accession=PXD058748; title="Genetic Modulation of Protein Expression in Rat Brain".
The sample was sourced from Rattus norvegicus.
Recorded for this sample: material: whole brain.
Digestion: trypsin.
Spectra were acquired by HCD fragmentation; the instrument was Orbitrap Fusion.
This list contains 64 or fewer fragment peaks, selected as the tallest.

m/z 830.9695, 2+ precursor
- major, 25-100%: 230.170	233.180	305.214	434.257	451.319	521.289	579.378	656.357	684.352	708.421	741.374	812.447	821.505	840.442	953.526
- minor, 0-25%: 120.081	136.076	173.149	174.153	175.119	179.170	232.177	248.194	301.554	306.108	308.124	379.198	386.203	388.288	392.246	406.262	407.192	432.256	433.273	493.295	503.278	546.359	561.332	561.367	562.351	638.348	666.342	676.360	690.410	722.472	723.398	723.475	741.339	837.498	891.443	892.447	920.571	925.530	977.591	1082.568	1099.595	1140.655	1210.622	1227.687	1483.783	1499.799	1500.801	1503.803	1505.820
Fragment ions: y1 +K(tmtpro) = 451.319, y2 +Q = 579.378, y3 +E = 708.421, y4 +I = 821.505, y5 +V = 920.571, y6 +G = 977.591, y7 +Y = 1140.655, y8 +S = 1227.687, b1 +(tmtpro)-E = 434.257, b2 +S = 521.289, b3 +Y = 684.352, b4 +G = 741.374, b5 +V = 840.442, b6 +I = 953.526, b7 +E = 1082.568, b8 +Q = 1210.622, y2-H2O = 561.367, y2-NH3 = 562.351, y3-H2O = 690.410, b2-H2O = 503.278, b3-H2O = 666.342, a1 = 406.262, a2 = 493.295, a3 = 656.357, a5 = 812.447, a6 = 925.530, int. SYG = 308.124, int. SYGV = 407.192, immonium Y = 136.076, whole tag = 305.214
Ranked matches:
1) (tmtpro)-ESYGVIEQK(tmtpro) (almost certain, 99%)
Elemental formula: C62[13C]14H123N13[15N]4O23; Precursor mass error: -5.1 ppm; Explained intensity: 71%; Bond coverage: 8 of 8; Neutral mass: 1659.924 Da; Residues whose order the peaks leave open: none